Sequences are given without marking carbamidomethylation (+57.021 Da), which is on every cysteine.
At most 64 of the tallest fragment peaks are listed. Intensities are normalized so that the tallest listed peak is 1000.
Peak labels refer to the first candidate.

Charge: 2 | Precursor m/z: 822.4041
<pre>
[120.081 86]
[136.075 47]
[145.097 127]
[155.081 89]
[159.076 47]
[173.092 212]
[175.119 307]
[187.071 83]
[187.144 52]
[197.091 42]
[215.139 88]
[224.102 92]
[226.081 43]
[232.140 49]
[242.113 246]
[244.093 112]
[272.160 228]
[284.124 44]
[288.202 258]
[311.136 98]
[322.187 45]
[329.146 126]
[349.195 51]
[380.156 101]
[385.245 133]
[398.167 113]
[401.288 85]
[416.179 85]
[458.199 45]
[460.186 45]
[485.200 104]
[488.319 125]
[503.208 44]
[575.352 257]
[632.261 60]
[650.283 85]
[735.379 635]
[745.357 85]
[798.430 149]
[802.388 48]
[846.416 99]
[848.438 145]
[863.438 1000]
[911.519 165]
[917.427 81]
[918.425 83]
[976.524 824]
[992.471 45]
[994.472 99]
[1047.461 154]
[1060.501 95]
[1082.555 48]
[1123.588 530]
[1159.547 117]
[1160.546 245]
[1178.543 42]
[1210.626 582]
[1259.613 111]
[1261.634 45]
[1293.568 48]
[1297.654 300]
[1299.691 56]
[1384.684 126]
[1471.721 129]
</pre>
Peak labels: 175.12 is y1 +R, 288.20 is y2 +I, 401.29 is y3 +I, 488.32 is y4 +S, 575.35 is y5 +S, 735.38 is y6 +C, 863.44 is y7 +Q, 976.52 is y8 +L, 1123.59 is y9 +F, 1210.63 is y10 +S, 1297.65 is y11 +S, 1384.68 is y12 +S, 1471.72 is y13 +S, 173.09 is b2 +AT, 846.42 is y7-NH3, 155.08 is b2-H2O, 242.11 is b3-H2O, 329.15 is b4-H2O, 416.18 is b5-H2O, 503.21 is b6-H2O, 650.28 is b7-H2O, 145.10 is a2, 120.08 is imm. F
Candidates:
1) ATSSSSFLQCSSIIR (99%)
Chemical formula: C68H114N20O25S
Calculated mass: 1642.7985 Da
Error: -2.9 ppm
Share of listed intensity explained: 64%
Species: Escherichia coli
Observed mass: 1642.794 Da
Order taken from the database: A1-T2
Likely co-fragmented peptide: SALLVLEDGTQFHGR, 2+, precursor 821.93. Ions: 159.08 is b2, 232.14 is y2, 272.16 is b3, 385.25 is b4, 917.43 is y8, 1159.55 is y10

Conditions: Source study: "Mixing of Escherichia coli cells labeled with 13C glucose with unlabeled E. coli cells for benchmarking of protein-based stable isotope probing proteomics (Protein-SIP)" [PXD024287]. Sample species: Escherichia coli. Conditions of this sample: strain: K-12; material: cell pellet; medium: M9 minimal medium with glucose. Cleaved with trypsin. Spectra were recorded on Q Exactive Plus using HCD fragmentation.